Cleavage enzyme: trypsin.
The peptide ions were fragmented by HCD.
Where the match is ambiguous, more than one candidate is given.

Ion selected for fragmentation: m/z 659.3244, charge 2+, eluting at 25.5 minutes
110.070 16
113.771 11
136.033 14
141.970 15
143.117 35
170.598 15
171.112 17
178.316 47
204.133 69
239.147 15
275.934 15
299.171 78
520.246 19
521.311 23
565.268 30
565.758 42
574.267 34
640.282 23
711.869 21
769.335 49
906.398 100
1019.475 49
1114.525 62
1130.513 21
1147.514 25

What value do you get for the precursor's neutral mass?
1316.634 Da, where the mass equals 2 times (m/z − 1.00728).

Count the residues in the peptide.
12 amino acid residues.

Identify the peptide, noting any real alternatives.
{"AVQIHESAYDGK": "secure"}

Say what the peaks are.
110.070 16 Imm-H
113.771 11 none
136.033 14 none
141.970 15 none
143.117 35 a2+
170.598 15 none
171.112 17 b2+
178.316 47 none
204.133 69 y2+
239.147 15 none
275.934 15 none
299.171 78 b3+
520.246 19 none
521.311 23 none
565.268 30 y10-H2O++
565.758 42 y10-NH3++
574.267 34 y10++
640.282 23 y6+
711.869 21 none
769.335 49 y7+
906.398 100 y8+
1019.475 49 y9+
1114.525 62 b10+
1130.513 21 y10-NH3+
1147.514 25 none

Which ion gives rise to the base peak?
m/z 906.398 corresponds to y8+, i.e. the last 8 residues (HESAYDGK), charge 1+.

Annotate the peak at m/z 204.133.
m/z 204.133, ion y2+, the last 2 residues (GK), charge 1+.

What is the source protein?
asparagine synthase (glutamine-hydrolyzing) (AAT19DRAFT_15137, A0A2T0A6F3, Rhodotorula toruloides), residues 590 to 601; number of other genes with the same peptide: 1.